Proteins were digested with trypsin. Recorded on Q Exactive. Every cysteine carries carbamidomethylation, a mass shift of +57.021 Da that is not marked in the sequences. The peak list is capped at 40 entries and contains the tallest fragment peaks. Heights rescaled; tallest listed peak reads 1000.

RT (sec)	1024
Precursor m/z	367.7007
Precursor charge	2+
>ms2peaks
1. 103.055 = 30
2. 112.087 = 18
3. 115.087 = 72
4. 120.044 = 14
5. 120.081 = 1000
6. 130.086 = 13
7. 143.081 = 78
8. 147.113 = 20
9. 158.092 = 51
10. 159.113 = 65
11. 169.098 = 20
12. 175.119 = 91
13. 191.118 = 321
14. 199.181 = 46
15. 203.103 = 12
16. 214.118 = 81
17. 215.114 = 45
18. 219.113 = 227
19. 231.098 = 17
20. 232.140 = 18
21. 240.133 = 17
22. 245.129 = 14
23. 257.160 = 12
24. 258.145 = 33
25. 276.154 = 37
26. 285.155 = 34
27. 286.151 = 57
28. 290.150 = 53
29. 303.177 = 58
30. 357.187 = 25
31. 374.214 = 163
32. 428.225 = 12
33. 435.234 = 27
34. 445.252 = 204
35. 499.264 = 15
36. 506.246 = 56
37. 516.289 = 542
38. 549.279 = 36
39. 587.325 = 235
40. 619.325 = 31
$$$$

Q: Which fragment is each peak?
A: 112.087: immonium R-NH3, 115.087: int. AA-CO, 120.081: immonium F, 143.081: int. AA, 158.092: y_1-NH3, 175.119: y_1, 191.118: a_2, 214.118: int. AAA, 215.114: y_2-NH3, 219.113: b_2, 232.140: y_2, 285.155: int. AAAA, 286.151: y_3-NH3, 290.150: b_3, 303.177: y_3, 357.187: y_4-NH3, 374.214: y_4, 428.225: y_5-NH3, 445.252: y_5, 499.264: y_6-NH3, 516.289: y_6, 587.325: y_7

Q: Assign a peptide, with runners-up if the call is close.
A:
1. FAAAAAGR, 99%

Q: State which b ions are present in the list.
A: b2 and b3.

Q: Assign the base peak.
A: The peak at m/z 120.081 is immonium F: the immonium ion of phenylalanine.

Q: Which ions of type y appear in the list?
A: y1, y2, y3, y4, y5, y6 and y7.